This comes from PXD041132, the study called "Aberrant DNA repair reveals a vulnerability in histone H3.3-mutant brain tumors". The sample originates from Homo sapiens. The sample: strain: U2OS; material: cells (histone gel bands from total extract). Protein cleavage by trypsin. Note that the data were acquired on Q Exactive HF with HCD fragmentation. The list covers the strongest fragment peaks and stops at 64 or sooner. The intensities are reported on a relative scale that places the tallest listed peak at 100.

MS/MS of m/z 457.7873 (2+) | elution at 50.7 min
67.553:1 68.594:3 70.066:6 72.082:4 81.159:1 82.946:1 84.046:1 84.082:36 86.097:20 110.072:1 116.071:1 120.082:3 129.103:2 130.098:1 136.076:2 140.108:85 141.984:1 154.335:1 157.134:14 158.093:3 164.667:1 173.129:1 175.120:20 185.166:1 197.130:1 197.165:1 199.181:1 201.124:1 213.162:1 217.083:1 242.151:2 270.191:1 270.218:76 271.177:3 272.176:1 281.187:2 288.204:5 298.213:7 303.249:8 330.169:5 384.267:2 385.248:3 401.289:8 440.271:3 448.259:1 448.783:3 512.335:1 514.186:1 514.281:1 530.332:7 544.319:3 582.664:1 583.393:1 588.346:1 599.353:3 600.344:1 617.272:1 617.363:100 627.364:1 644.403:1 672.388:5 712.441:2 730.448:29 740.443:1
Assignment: K[Propionyl]LSELLR
Confidence: 85%
Alternatives: something unlisted 15%
Modified residues: propionylation on K1
Explained intensity: 61%
From protein: Heat shock protein HSP 90-alpha (HSP90AA1, P07900)
Order not shown by the fragments: none
Annotated peaks: 175.120 y1; 288.204 y2; 401.289 y3; 530.332 y4; 617.363 y5; 730.448 y6; 298.213 b2; 385.248 b3; 158.093 y1-NH3; 270.191 y2-H2O; 271.177 y2-NH3; 599.353 y5-H2O; 712.441 y6-H2O; 281.187 b2-NH3; 157.134 a1; 270.218 a2; 448.783 p-H2O 2+; 173.129 int. LS-CO; 201.124 int. LS; 217.083 int. SE; 330.169 int. LSE; 84.046 Imm-E-H2O; 86.097 Imm-L/I